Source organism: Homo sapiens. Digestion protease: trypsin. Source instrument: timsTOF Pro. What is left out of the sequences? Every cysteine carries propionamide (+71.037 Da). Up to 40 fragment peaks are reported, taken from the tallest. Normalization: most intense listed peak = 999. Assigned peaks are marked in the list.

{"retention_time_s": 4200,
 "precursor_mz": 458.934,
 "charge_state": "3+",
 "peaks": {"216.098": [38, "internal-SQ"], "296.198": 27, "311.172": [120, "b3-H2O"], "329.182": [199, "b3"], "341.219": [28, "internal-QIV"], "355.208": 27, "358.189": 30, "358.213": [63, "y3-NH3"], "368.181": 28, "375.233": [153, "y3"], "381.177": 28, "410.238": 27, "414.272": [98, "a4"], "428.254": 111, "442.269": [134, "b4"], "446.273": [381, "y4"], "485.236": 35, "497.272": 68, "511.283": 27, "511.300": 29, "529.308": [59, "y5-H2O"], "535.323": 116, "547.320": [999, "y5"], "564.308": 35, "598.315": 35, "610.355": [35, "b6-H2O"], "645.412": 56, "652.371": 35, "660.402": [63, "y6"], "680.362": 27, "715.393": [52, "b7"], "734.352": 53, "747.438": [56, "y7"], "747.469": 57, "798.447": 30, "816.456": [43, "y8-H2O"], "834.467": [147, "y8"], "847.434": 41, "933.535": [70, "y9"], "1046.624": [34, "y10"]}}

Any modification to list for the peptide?
Modifications to report: none.

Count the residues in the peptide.
It contains 13 residues.

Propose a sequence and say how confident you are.
ISQIVSSITASLR (prob. 0.99)